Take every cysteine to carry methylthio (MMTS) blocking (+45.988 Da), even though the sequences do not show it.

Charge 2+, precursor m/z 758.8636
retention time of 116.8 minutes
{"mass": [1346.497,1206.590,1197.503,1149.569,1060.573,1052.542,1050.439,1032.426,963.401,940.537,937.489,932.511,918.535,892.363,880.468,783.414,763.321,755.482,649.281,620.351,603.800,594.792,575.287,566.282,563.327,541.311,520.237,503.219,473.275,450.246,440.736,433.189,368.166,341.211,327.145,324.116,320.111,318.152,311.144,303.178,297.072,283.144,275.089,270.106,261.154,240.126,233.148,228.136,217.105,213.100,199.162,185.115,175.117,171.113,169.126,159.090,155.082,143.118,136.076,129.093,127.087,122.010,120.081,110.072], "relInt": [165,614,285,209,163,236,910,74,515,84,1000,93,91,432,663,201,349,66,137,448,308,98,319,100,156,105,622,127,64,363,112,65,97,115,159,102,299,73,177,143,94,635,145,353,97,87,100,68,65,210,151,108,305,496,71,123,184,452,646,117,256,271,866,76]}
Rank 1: FYGPDGPYGIFAGR
Estimated probability: 99%
Not ruled out: none close
Mods: none
Chemical formula: C73H97N17O19
Precursor error: -1.3 ppm
Matched intensity: 47%
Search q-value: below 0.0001
Taxon: Gallus gallus
Peaks accounted for: imm. F 120.081, internal-GP-CO 127.087, imm. Y 136.076, internal-GP 155.082, y1 175.117, a2 283.144, y3 303.178, y8 2+ 440.736, y4 450.246, y5 563.327, y11-H2O 2+ 566.282, y11 2+ 575.287, y12-H2O 2+ 594.792, y12 2+ 603.800, y6 620.351, y7 783.414, y8 880.468, y9 937.489, y11 1149.569, y12 1206.590
Another precursor seems to contribute: GLCFSAENEPVCR/2 at m/z 758.81, with b2 171.113, b3 320.111, y2 324.116, y4 520.237, y5 649.281, y6 763.321, y7 892.363, y8 963.401, y9 1050.439, y10 1197.503, y11 1346.497

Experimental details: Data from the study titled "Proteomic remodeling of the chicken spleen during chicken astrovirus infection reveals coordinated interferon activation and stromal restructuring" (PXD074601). The sample originates from Gallus gallus. Conditions of this sample: strain: specific-pathogen-free White Leghorn; material: spleen; time: 4 days post-infection. The peptides result from digestion with trypsin. Which instrument? Q Exactive.